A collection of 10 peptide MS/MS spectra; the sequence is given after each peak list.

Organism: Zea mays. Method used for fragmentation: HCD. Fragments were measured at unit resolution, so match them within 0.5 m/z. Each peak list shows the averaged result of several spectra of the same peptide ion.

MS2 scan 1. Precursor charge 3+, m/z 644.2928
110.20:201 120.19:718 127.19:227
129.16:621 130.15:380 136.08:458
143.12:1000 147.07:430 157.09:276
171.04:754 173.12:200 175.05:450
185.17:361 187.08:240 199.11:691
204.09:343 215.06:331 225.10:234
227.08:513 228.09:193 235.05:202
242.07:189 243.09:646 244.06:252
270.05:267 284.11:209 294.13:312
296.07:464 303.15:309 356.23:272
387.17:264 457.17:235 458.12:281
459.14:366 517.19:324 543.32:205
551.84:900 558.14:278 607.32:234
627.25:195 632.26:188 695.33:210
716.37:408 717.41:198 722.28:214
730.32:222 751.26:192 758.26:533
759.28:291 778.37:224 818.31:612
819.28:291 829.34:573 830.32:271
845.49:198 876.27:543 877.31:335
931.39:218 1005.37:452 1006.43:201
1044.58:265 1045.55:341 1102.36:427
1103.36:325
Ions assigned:
mz,ion
147.07,y1 +K
294.13,y2 +F
457.17,y3 +Y
558.14,y4 +T
716.37,y6 +AS
876.27,y7 +C(cam)
1005.37,y8 +E
1102.36,y9 +P
551.84,y9 2+
818.31,y14 2+
296.07,b3 +ASH
459.14,b4 +Y
758.26,b7 +GEL
829.34,b8 +A
730.32,a7
627.25,y5-H2O or b6-H2O
120.19,imm F
136.08,imm Y
717.41,y6 isotope
759.28,b7 isotope
830.32,b8 isotope
877.31,y7 isotope
1006.43,y8 isotope
1103.36,y9 isotope
Interpretation: ASHYGELAPEC(cam)ASTYFK
Confidence in the match: 99%
Competing matches: none found

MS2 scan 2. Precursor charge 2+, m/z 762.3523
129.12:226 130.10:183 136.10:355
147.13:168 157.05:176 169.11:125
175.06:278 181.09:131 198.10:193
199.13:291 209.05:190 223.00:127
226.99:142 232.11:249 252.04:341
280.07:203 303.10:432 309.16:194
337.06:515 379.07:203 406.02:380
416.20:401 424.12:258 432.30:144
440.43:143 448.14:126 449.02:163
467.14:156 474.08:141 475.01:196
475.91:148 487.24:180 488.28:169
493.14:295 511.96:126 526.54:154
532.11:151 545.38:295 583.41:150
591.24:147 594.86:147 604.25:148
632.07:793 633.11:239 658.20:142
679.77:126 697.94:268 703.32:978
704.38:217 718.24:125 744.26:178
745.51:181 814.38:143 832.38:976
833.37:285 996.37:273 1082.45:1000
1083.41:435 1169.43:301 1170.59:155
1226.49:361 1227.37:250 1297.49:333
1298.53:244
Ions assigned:
mz,ion
175.06,y1 +R
232.11,y2 +G
303.10,y3 +A
416.20,y4 +I
545.38,y5 +E
703.32,y7 +AS
832.38,y8 +E
1082.45,y10 +SY
1169.43,y11 +S
1226.49,y12 +G
1297.49,y13 +A
697.94,y14 2+ +P
226.99,b2 +EP
157.05,y1-H2O
814.38,y8-H2O
209.05,b2-H2O
280.07,b3-H2O
337.06,b4-H2O
424.12,b5-H2O
199.13,a2
136.10,imm Y
704.38,y7 isotope
833.37,y8 isotope
1083.41,y10 isotope
1170.59,y11 isotope
1227.37,y12 isotope
1298.53,y13 isotope
Interpretation: EPAGSSYEASEIAGR
Confidence in the match: 99%
Competing matches: none found

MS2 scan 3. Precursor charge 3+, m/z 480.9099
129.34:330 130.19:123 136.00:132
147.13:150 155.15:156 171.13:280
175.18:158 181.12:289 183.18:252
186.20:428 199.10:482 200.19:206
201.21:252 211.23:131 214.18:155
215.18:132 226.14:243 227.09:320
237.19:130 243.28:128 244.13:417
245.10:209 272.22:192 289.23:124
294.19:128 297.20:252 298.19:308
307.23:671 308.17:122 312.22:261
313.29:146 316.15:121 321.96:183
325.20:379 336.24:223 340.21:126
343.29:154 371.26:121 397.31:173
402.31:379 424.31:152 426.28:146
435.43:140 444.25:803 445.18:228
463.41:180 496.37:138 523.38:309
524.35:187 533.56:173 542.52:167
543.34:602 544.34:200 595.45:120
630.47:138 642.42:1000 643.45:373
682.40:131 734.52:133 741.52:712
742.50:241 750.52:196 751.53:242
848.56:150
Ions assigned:
mz,ion
147.13,y1 +K
307.23,y2 +C(cam)
444.25,y3 +H
543.34,y4 +V
272.22,y4 2+
642.42,y5 +V
741.52,y6 +V
371.26,y6 2+
542.52,y9 2+ +ENV
289.23,y2-H2O
426.28,y3-H2O
227.09,b2-H2O
340.21,b3-H2O
682.40,b6-H2O
445.18,y3 isotope
544.34,y4 isotope
643.45,y5 isotope
742.50,y6 isotope
Interpretation: EDIENVVVVHC(cam)K
Confidence in the match: 99%
Competing matches: none found

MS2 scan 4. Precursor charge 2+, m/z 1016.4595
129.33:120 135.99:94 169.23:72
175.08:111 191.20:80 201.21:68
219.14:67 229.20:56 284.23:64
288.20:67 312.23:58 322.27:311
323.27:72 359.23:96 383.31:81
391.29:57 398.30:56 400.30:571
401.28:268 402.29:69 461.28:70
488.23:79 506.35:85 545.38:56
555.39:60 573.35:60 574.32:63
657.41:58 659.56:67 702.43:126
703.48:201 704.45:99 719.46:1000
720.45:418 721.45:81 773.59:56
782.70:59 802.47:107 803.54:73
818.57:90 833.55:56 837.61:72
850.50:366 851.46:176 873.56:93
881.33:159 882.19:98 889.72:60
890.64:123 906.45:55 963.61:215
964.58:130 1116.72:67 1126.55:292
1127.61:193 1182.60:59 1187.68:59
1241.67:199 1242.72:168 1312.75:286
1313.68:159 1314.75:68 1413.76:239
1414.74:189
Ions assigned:
mz,ion
175.08,y1 +R
322.27,y2 +F
719.46,y6
850.50,y7 +M
963.61,y8 +L
1126.55,y9 +Y
1241.67,y10 +D
1312.75,y11 +A
1413.76,y12 +T
219.14,b2 +FA
391.29,b4 +GD
506.35,b5 +D
906.45,b9
1182.60,b11 +YL
1313.68,b12 +M
833.55,y7-NH3
201.21,b2-H2O
488.23,b5-H2O
773.59,b8-H2O
191.20,a2
702.43,b7-H2O or y6-NH3
851.46,y7 isotope
964.58,y8 isotope
1127.61,y9 isotope
1242.72,y10 isotope
1314.75,b12 isotope
1414.74,y12 isotope
Interpretation: FAGDDLTADYLMPGQDFR
Confidence in the match: 99%
Competing matches: none found

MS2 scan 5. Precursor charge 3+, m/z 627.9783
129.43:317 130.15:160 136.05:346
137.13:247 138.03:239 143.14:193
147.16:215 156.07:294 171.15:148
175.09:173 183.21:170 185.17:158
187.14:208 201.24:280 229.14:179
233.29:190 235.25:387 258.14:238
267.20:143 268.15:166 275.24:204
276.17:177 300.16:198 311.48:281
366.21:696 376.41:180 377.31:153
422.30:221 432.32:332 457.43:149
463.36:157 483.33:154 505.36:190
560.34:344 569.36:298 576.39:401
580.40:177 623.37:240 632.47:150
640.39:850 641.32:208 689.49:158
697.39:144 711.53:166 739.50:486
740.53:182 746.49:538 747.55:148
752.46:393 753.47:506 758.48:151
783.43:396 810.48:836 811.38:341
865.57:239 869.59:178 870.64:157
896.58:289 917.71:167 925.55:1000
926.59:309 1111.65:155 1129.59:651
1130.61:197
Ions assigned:
mz,ion
147.16,y1 +K
275.24,y2 +Q
422.30,y3 +F
569.36,y4 +M(ox)
640.39,y5 +A
753.47,y6 +L
229.14,b2 +DL
366.21,b3 +H
739.50,b6 +PYL
925.55,b8 +AD
1129.59,b10 +FG
130.15,y1-NH3
623.37,y5-NH3
201.24,a2
463.36,b4 or b8 2+
810.48,y7 or b7
136.05,imm Y
641.32,y5 isotope
740.53,b6 isotope
926.59,b8 isotope
1130.61,b10 isotope
Interpretation: DLHPYLADFGLAM(ox)FQK
Confidence in the match: 99%
Competing matches: none found

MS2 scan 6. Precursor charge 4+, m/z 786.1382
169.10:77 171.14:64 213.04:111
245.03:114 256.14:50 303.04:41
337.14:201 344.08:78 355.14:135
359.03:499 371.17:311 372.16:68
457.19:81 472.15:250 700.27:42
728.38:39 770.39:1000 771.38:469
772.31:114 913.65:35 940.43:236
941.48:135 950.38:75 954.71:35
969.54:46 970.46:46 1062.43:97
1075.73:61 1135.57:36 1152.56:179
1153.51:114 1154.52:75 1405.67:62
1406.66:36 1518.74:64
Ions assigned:
mz,ion
371.17,y3 +VPR
770.39,y8
940.43,y10 +GI
1152.56,y12 +PD
359.03,b3 +DWG
472.15,b4 +L
700.27,b6 +ID
1135.57,y12-NH3
372.16,y3 isotope
771.38,y8 isotope
941.48,y10 isotope
1153.51,y12 isotope
Interpretation: DWGLIDEVIENRPASFM(ox)PDGIGGGLDVPR
Confidence in the match: 90%
Competing matches: none found

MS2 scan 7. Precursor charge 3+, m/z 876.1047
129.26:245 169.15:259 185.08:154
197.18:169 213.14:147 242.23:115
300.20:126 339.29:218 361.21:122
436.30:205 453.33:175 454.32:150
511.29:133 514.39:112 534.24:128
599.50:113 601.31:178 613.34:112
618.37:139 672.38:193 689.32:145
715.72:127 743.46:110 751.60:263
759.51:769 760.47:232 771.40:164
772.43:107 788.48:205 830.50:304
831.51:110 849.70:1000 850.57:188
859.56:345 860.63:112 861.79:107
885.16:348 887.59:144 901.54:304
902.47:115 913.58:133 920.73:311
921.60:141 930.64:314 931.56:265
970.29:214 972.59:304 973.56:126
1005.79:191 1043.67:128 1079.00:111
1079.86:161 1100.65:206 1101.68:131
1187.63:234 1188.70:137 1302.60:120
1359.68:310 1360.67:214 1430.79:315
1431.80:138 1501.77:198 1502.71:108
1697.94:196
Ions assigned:
mz,ion
534.24,y4
759.51,y6 +PK
830.50,y7 +A
901.54,y8 +A
972.59,y9 +A
1043.67,y10 +A
1100.65,y11 +G
1187.63,y12 +S
1302.60,y13 +D
1359.68,y14 +G
1430.79,y15 +A
715.72,y15 2+
1501.77,y16 +A
751.60,y16 2+
1697.94,y18 +PV
849.70,y18 2+
885.16,y19 2+ +A
920.73,y20 2+ +A
970.29,y21 2+ +V
1005.79,y22 2+ +A
1079.00,y23 2+ +F
213.14,b2 +DP
300.20,b3 +S
129.26,y1-H2O
185.08,a2
760.47,y6 isotope
831.51,y7 isotope
902.47,y8 isotope
973.56,y9 isotope
1101.68,y11 isotope
1188.70,y12 isotope
1360.67,y14 isotope
1431.80,y15 isotope
1502.71,y16 isotope
Interpretation: DPSK(ac)FAVAAPVAAGDSGAAAAPKEEEK
Confidence in the match: 99%
Competing matches: none found

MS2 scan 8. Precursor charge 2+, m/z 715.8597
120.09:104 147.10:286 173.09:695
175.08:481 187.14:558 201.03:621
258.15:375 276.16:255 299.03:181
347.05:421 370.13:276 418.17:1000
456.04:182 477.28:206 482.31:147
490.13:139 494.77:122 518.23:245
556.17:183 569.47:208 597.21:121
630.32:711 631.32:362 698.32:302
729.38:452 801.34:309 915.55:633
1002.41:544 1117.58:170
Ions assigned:
mz,ion
147.10,y1 +K
276.16,y2 +E
347.05,y3 +A
418.17,y4 +A
630.32,y6 +IV
729.38,y7 +V
915.55,y9 +DA
1002.41,y10 +S
201.03,b2 +AE
801.34,b8
173.09,a2
Interpretation: AENNSDAVIVAAEK
Confidence in the match: 99%
Competing matches: none found

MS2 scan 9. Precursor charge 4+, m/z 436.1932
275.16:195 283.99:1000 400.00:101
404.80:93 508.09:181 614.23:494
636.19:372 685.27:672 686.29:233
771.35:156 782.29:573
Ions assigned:
mz,ion
275.16,y2 +KK
614.23,y5 +SDH
685.27,y6 +A
782.29,y7 +P
283.99,b3-H2O
686.29,y6 isotope
Interpretation: EGDAEEEEAPASDHKK
Confidence in the match: 90%
Competing matches: none found

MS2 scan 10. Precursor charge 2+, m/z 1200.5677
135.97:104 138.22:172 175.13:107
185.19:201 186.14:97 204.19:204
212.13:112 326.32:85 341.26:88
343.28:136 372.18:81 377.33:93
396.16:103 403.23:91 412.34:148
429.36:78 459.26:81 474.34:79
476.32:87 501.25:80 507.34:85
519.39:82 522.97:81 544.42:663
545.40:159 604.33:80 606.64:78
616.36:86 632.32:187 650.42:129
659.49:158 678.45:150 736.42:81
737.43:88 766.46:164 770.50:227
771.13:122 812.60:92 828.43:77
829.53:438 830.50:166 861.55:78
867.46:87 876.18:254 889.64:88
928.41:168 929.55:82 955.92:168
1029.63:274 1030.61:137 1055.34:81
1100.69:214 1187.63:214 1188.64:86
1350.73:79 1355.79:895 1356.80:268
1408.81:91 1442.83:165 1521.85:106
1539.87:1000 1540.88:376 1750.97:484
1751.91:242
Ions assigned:
mz,ion
175.13,y1 +R
343.28,y3 +PA
544.42,y6 +GGS
659.49,y7 +D
829.53,y9 +GL
1029.63,y11 +TV
1100.69,y12 +A
1187.63,y13 +S
1355.79,y15 +PA
678.45,y15 2+
1442.83,y16 +S
1539.87,y17 +P
770.50,y17 2+
1750.97,y19 +PN
876.18,y19 2+
185.19,b2 +AL
403.23,b4 +MS
650.42,b6 +SC(cam)
861.55,b8 +PN
326.32,y3-NH3
412.34,y4-H2O
1521.85,y17-H2O
632.32,b6-H2O
545.40,y6 isotope
830.50,y9 isotope
1030.61,y11 isotope
1188.64,y13 isotope
1356.80,y15 isotope
1540.88,y17 isotope
1751.91,y19 isotope
Interpretation: ALMSSC(cam)PNPSPASATVGLDGGSPAR
Confidence in the match: 99%
Competing matches: none found